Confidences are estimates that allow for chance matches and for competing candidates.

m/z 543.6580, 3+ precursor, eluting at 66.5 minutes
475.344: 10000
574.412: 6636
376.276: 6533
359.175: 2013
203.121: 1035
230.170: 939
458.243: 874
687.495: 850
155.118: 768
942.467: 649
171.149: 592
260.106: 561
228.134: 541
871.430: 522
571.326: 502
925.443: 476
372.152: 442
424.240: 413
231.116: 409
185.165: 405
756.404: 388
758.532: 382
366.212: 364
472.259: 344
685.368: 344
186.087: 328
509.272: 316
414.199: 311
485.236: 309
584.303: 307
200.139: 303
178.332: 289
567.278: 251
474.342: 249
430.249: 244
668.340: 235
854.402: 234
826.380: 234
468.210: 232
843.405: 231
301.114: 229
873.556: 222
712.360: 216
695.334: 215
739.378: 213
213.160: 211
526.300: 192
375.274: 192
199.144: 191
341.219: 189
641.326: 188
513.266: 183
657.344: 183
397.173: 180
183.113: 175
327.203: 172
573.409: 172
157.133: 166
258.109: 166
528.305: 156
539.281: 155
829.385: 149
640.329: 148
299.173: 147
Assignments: 475.344 [y2]; 574.412 [y3]; 376.276 [y1]; 359.175 [b3]; 203.121 [a2]; 230.170 [intact tag]; 458.243 [b4]; 687.495 [y4]; 942.467 [b9]; 171.149 [internal VV-CO]; 260.106 [internal MQ]; 228.134 [internal QV]; 871.430 [b8]; 571.326 [b5]; 925.443 [b9-NH3]; 372.152 [internal NADA]; 231.116 [b2]; 185.165 [internal VL-CO]; 756.404 [b7]; 758.532 [y5]; 472.259 [internal MQVL]; 685.368 [b6]; 186.087 [internal NA]; 414.199 [internal LNAD]; 200.139 [internal QV-CO]; 430.249 [a4]; 668.340 [b6-NH3]; 854.402 [b8-NH3]; 301.114 [internal NAD]; 873.556 [y6]; 739.378 [b7-NH3]; 213.160 [internal VL]; 199.144 [internal VV]; 341.219 [internal QVL]; 327.203 [internal VLN]; 258.109 [internal ADA]; 299.173 [internal LNA]
Peptide candidates:
#1 VMQVLNADAIVVK(+229.16) [near certain]
PTMs: a TMT 6/10/11-plex tag on K13
Formula: C70[13C]4H130N17[15N]O20S
Error: -0.8 ppm
Share of listed intensity explained: 85%
Cleavages seen: 11 of 12
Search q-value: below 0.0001
From protein: Staphylococcal nuclease domain-containing protein 1 (SND1, Q7KZF4)
Protein's organism: Homo sapiens
Measured neutral mass: 1627.952 Da
Order not fixed by the main ion series: V1-M2

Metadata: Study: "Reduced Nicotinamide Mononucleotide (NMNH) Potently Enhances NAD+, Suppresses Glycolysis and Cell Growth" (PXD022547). Material from Homo sapiens was analysed. Recorded for this sample: material: cultured cells. The proteins were cleaved with trypsin. Peptides were fragmented with HCD and the spectra were recorded on Orbitrap Fusion Lumos.